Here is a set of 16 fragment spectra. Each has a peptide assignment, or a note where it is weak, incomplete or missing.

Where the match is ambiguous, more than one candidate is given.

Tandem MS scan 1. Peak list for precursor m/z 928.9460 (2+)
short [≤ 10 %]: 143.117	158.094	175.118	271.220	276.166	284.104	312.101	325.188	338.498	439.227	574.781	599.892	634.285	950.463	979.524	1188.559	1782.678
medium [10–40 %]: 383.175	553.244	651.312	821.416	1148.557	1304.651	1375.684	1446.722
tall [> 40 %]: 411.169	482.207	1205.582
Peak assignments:
y1 +R 175.118
y2 +T 276.166
y3 +Y 439.227
y5 +PD 651.312
y7 +GL 821.416
y8 +E 950.463
y10 +PT 1148.557
y10^2+ 574.781
y11 +G 1205.582
y12 +V 1304.651
y13 +A 1375.684
y14 +A 1446.722
b3 +C(pyrocam)PA 312.101
b4 +V 411.169
b5 +A 482.207
b6 +A 553.244
y1-NH3 158.094
y5-NH3 634.285
a3 284.104
a4 383.175
internal AVGP 325.188
Potential peptides:
  C(pyrocam)PAVAAVGPTEGLPDYTR [moderate, 70%]

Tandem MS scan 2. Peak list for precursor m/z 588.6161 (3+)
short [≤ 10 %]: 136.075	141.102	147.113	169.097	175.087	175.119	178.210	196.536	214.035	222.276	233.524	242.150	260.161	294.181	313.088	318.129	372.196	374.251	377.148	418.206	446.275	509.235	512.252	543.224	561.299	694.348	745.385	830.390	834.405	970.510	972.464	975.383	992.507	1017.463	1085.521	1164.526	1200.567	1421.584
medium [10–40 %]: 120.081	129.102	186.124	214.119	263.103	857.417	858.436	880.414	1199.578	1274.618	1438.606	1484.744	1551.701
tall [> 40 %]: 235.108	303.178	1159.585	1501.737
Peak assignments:
y1 +R 175.119
y2 +Q 303.178
y3 +N(deam) 418.206
y9 1159.585
y10 +D 1274.618
y11^2+ +L 694.348
y12 +N 1501.737
b2 +DF 263.103
b3 +N 377.148
a2 235.108
imm. F 120.081
imm. Y 136.075
Potential peptides:
  DFNLDPYRPIDN(deam)QR [very strong, 99%]

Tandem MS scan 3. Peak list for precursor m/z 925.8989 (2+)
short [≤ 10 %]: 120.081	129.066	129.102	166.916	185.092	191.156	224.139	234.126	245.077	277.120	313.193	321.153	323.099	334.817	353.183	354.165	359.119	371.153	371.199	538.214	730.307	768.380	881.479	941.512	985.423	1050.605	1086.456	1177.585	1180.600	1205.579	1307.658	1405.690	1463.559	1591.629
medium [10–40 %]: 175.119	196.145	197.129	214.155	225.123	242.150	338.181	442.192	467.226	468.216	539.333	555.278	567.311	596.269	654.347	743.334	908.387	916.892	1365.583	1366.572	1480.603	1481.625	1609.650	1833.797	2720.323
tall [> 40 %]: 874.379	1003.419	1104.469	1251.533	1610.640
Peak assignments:
y1 +R 175.119
y2 +Y 338.181
y3 +E 467.226
y4 +E 596.269
y5 +F 743.334
y6 +M 874.379
y7 +E 1003.419
y8 +T 1104.469
y9 +F 1251.533
y10 +N 1365.583
y11 +N(deam) 1480.603
y12 +E 1609.650
b2 +QL 242.150
y2-NH3 321.153
y8-H2O 1086.456
y12-H2O 1591.629
b2-H2O 224.139
b2-NH3 225.123
b3-H2O 353.183
b3-NH3 354.165
b6-NH3 730.307
b11-H2O 1366.572
a2 214.155
parent-H2O^2+ 916.892
internal EN(deam) 245.077
internal FE 277.120
internal EN(deam)N 359.119
imm. F 120.081
y12 M+1 1610.640
Potential peptides:
  QLEN(deam)NFTEMFEEYR [weak, 60%]
  QLENN(deam)FTEMFEEYR [very weak, 35%]
The doubt is over which residue is modified.

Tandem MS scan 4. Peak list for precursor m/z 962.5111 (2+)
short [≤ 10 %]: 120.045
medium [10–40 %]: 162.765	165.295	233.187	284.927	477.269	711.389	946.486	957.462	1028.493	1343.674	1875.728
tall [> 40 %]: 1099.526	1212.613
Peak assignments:
y7 711.389
y9 +MN(deam) 957.462
y10 +A 1028.493
y11 +A 1099.526
y12 +L 1212.613
y13 +M 1343.674
Potential peptides:
  LGISPLMLAAMN(deam)GHTAAVR [strong, 90%]

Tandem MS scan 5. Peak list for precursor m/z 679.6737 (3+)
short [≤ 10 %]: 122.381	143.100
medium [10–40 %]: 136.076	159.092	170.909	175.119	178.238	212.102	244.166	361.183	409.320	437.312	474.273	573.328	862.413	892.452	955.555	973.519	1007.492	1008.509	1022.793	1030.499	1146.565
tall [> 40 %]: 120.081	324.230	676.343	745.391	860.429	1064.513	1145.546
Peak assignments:
y1 +R 175.119
y3 +GE 361.183
y4 +L 474.273
y5 +V 573.328
y7 +GD 745.391
y8 +F 892.452
y9 +D 1007.492
y10 +G 1064.513
b6 676.343
b8 +PS 860.429
b9 +L 973.519
b11 +GD 1145.546
imm. F 120.081
imm. Y 136.076
Potential peptides:
  YTRP(ox)AAPSLGDFGDVLGER [moderate, 65%]

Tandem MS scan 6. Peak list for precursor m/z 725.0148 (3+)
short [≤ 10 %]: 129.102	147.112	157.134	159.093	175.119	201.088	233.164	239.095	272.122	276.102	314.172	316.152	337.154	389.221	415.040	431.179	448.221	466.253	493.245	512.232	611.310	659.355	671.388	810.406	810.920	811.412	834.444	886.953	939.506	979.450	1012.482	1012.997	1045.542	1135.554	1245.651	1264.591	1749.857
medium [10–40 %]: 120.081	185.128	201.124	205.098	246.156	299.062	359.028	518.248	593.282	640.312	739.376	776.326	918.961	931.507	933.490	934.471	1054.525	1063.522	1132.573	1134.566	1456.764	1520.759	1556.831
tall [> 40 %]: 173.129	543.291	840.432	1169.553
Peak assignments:
y1 +R 175.119
y2 +A 246.156
y5 +PAE 543.291
y6 +K 671.388
y7 +Y 834.444
y8 +P 931.507
y8^2+ 466.253
y9 +N 1045.542
y10 +S 1132.573
y11 +L 1245.651
y14 +GM(ox)A 1520.759
y15^2+ +V 810.406
y19^2+ 1012.482
b2 +FG 205.098
y14-CH4SO 1456.764
internal AEA 272.122
internal GMS 276.102
internal SEV 316.152
internal PYK 389.221
imm. F 120.081
Potential peptides:
  FGMSEVGM(ox)ALSNPYKPAEAR selected as M+2 [very strong, 98%]

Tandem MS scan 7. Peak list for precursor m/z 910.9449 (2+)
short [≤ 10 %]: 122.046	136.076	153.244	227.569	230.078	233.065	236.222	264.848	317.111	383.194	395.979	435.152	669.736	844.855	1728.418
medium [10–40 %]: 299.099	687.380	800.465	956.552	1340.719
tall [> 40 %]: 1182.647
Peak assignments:
y6 687.380
y7 +L 800.465
y9 +GV 956.552
y11 +PE 1182.647
y13 +GT 1340.719
b2 +DN 230.078
b3 +S 317.111
b3-H2O 299.099
internal PEGV 383.194
imm. Y 136.076
Potential peptides:
  DNSYGTPEGVLPLQSSR selected as M+1 [strong, 90%]

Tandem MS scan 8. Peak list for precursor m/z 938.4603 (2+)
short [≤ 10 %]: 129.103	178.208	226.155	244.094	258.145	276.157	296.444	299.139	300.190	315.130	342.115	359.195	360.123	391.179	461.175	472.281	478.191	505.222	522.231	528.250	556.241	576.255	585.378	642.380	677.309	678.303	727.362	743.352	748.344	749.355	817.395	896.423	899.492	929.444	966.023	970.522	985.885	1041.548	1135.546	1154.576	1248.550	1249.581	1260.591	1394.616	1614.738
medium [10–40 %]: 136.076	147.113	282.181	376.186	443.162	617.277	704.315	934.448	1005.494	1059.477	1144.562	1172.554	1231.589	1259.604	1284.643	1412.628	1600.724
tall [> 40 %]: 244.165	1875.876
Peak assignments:
y1 +K 147.113
y2 +P 244.165
y3 +D 359.195
y4 +I 472.281
y6 +GL 642.380
y8 +QE 899.492
y9 +A 970.522
y10 +A 1041.548
y12 +DQ 1284.643
b4 478.191
y1-H2O 129.103
y2-H2O 226.155
b3-NH3 360.123
b4-NH3 461.175
b15-NH3 1614.738
parent-NH3^2+ 929.444
internal DQA 315.130
Potential peptides:
  QTM(ox)TIDQAAQEGLIDPK selected as M+1 [very strong, 99%]

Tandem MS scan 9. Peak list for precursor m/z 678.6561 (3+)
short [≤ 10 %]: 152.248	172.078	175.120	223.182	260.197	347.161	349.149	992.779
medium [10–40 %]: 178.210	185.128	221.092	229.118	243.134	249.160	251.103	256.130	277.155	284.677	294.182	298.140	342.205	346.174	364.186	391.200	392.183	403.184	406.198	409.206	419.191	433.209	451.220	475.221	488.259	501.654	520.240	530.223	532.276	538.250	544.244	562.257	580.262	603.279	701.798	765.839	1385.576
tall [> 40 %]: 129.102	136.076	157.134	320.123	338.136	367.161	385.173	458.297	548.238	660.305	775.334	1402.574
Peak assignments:
y1 +R 175.120
y4 +NAQ 488.259
y5 +N(deam) 603.279
y6 +G 660.305
y7 +D 775.334
y13 1402.574
y13^2+ 701.798
y14^2+ +K 765.839
b2 +AL 185.128
y13-NH3 1385.576
a2 157.134
internal PAS 256.130
internal PASE 385.173
imm. Y 136.076
Potential peptides:
  ALGYVKPASENEDGN(deam)NAQR [strong, 85%]

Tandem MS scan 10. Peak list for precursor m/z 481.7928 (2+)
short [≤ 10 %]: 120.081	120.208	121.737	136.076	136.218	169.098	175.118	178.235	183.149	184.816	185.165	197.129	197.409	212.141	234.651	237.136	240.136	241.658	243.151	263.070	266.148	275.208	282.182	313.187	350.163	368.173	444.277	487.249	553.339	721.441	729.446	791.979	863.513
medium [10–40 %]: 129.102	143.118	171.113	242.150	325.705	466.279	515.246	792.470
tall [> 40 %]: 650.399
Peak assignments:
y1 +R 175.118
y5 553.339
y6 +P 650.399
y6^2+ 325.705
y7 +A 721.441
y8 +A 792.470
y9 +A 863.513
b2 +VA 171.113
b3 +A 242.150
b4 +A 313.187
a2 143.118
internal AP 169.098
internal AAP 240.136
internal PAP 266.148
internal APL 282.182
Potential peptides:
  VAAAPAPLPR [strong, 90%]

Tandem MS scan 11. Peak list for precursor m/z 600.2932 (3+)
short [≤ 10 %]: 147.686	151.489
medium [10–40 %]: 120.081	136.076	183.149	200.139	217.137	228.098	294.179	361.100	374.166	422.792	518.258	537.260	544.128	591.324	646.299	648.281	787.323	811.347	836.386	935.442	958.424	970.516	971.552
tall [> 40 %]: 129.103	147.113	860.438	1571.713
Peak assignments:
y1 +K 147.113
y2 +F 294.179
y7 811.347
y8 +F 958.424
y11^2+ +AEH 648.281
y13 +YL 1571.713
y1-H2O 129.103
b8-H2O 970.516
imm. F 120.081
imm. Y 136.076
Potential peptides:
  KVYLAEHFDDESAFK [strong, 90%]

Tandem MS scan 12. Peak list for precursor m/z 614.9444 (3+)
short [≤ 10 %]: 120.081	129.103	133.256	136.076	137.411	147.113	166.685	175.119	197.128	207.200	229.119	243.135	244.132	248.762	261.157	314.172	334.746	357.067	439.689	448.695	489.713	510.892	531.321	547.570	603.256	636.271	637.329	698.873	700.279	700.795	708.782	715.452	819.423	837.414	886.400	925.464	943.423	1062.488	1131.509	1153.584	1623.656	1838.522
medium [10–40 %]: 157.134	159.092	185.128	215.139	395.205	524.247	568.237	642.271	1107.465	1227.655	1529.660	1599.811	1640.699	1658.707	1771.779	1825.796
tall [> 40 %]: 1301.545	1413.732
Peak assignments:
y1 +R 175.119
y3 +GY 395.205
y4 +E 524.247
y5 +L 637.329
y7 +EA 837.414
y12^2+ 708.782
y13 +L 1529.660
y14 +E 1658.707
y15 +L 1771.779
y15^2+ 886.400
b2 +AL 185.128
b3 +E 314.172
y9-NH3 1062.488
y12-NH3^2+ 700.279
y14-H2O 1640.699
a2 157.134
internal LE-CO 215.139
internal LE 243.135
imm. Y 136.076
Potential peptides:
  ALELDPSNQEALEGYR plus a calcium ion in place of two protons (+37.947 Da), site not determined [strong, 90%]

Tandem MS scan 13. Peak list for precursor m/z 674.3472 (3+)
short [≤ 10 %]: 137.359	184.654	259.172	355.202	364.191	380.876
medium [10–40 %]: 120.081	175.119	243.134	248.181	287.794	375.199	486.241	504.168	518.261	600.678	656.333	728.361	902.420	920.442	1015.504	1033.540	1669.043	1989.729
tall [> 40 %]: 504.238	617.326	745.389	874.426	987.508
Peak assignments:
y1 +R 175.119
y3 +AE 375.199
y4 +E 504.238
y6 +QI 745.389
y7 +E 874.426
y8 +L 987.508
b4 355.202
b5 +Y 518.261
b6 +V 617.326
b9 +TDS 920.442
b10 +L 1033.540
y6-NH3 728.361
y6-H2O^2+ 364.191
b9-H2O 902.420
b10-H2O 1015.504
internal LE 243.134
Potential peptides:
  SPVAYVTDSLLEQIEAER selected as M+1 [very strong, 99%]

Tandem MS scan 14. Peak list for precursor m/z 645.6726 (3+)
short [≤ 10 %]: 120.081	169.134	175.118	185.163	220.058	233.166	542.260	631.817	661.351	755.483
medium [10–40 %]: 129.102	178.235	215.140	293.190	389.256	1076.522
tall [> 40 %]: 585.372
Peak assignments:
y1 +R 175.118
y5 585.372
y5^2+ 293.190
y7 +GL 755.483
b3 +FIK 389.256
a2 233.166
internal TL 215.140
imm. F 120.081
Potential peptides:
  FIKWDEDSGTGLPVTLR selected as M+1 [strong, 85%]

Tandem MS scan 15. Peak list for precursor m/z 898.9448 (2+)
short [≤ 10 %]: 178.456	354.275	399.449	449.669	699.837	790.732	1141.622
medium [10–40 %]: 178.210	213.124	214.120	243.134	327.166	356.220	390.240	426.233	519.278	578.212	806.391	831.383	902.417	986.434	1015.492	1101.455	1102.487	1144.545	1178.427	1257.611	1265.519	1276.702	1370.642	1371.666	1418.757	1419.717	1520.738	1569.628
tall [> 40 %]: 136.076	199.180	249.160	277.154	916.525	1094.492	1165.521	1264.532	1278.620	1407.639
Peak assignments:
y10 1094.492
y11 +A 1165.521
y12 +L 1278.620
y13 +E 1407.639
y14 +L 1520.738
b2 +YL 277.154
b3 +L 390.240
b4 +E 519.278
b8 916.525
b10 +PQ 1141.622
b12 +YN 1418.757
a2 249.160
internal LE 243.134
internal LLE 356.220
imm. Y 136.076
Potential peptides:
  YLLELAGRPQYNN(deam)SAS [weak, 50%]
  YLLELAGRPQYN(deam)NSAS [weak, 45%]
The doubt is over which residue is modified.

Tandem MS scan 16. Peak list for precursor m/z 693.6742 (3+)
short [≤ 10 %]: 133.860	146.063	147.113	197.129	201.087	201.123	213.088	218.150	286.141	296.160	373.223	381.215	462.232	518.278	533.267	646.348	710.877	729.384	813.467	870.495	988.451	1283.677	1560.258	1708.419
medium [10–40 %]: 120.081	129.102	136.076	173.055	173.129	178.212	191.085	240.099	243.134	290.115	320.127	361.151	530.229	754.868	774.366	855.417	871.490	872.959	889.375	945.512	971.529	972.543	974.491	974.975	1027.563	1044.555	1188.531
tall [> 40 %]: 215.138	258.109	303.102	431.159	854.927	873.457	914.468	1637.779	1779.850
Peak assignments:
y1 +K 147.113
y4 +NSN 462.232
y5 +A 533.267
y6 +L 646.348
y9 +ADI 945.512
y10 +V 1044.555
y16^2+ 872.959
b4 431.159
y1-H2O 129.102
a2 191.085
y16^2+ M+1 873.457
Potential peptides:
  MSDPDIHHTVADILANSNK selected as M+1 [moderate, 75%]

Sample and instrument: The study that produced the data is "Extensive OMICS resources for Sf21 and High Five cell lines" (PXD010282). The study covers Spodoptera frugiperda and Trichoplusia ni. The peptides result from digestion with trypsin. Fragments with a clear isotope pattern were recalculated as singly charged ions.